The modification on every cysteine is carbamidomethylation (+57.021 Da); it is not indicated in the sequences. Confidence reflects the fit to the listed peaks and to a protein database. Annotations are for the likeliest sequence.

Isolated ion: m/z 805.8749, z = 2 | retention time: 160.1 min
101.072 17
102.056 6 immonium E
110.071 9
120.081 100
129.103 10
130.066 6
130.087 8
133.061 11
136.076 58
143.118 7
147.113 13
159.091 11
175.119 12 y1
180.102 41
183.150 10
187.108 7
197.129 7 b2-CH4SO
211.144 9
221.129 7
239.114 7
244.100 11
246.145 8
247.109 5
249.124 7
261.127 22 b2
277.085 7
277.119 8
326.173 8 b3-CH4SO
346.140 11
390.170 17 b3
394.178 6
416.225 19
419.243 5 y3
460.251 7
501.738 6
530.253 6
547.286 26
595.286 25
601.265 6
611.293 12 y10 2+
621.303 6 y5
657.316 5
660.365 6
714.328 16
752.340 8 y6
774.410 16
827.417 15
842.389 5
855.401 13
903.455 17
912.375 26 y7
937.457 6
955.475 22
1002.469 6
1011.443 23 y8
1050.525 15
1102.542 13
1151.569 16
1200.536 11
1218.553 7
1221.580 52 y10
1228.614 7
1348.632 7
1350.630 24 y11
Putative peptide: LM[+15.9949]EPIVCMSDMLR
How sure: near certain
Mods: oxidation on M2 | Formula: C66H115N17O21S4 | Calculated mass: 1609.7336 Da | Cleavages seen: 8 of 12 | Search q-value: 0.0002 | Organism: Gallus gallus | Observed mass: 1609.735 Da
Probable second peptide in the scan: LPSTEEGIQFYTFENISNAQK [z=3] - y1 147.113, b2 211.144, y4 460.251, y5 547.286, y6 660.365, b7 714.328, y7 774.410, b8 827.417, y8 903.455, b9 955.475, y9 1050.525, b10 1102.542, y10 1151.569

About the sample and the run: Recorded for this sample: organism: Gallus gallus; fraction: high-pH fraction 7. enzyme=trypsin. Tandem mass spectra were obtained on Q Exactive by means of HCD fragmentation.